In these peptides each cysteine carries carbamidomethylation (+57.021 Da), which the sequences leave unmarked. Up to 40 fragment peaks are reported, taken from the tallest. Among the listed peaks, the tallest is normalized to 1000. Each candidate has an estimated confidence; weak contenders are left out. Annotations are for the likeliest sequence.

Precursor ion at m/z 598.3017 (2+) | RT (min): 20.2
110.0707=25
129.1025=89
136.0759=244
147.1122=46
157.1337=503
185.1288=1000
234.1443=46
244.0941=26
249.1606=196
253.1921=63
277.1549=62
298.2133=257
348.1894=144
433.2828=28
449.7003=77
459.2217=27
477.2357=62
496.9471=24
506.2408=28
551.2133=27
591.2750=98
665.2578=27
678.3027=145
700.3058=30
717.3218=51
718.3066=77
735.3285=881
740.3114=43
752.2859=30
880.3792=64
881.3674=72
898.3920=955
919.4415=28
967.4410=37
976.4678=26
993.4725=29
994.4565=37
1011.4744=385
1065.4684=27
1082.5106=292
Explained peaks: [(129.1025, "y1-H2O+"), (136.0759, "immonium Y"), (147.1122, "y1+"), (157.1337, "a2+"), (185.1288, "b2+"), (234.1443, "y2+"), (244.0941, "int(NE)"), (249.1606, "int(LY-CO)"), (277.1549, "int(LY)"), (298.2133, "b3+"), (348.1894, "y3+"), (449.7003, "y8++"), (459.2217, "y4-H2O+"), (477.2357, "y4+"), (506.2408, "y9++"), (591.2750, "y5+"), (678.3027, "y6+"), (717.3218, "y7-H2O+"), (718.3066, "y7-NH3+"), (735.3285, "y7+"), (880.3792, "y8-H2O+"), (881.3674, "y8-NH3+"), (898.3920, "y8+"), (993.4725, "y9-H2O+"), (994.4565, "y9-NH3+"), (1011.4744, "y9+"), (1082.5106, "y10+")]
Possible sequences:
1. IALYGSNENSK 99%
PTMs: none
Elemental formula: C51H82N14O19
Precursor mass error: +0.7 ppm
Protein match: Pancreatic lipase-related protein 2 (PNLIPRP2, P54317)
Position in protein: 377-387
Taxon: Homo sapiens

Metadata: The specimen is from Homo sapiens. Digest: trypsin. How were the ions fragmented? By HCD.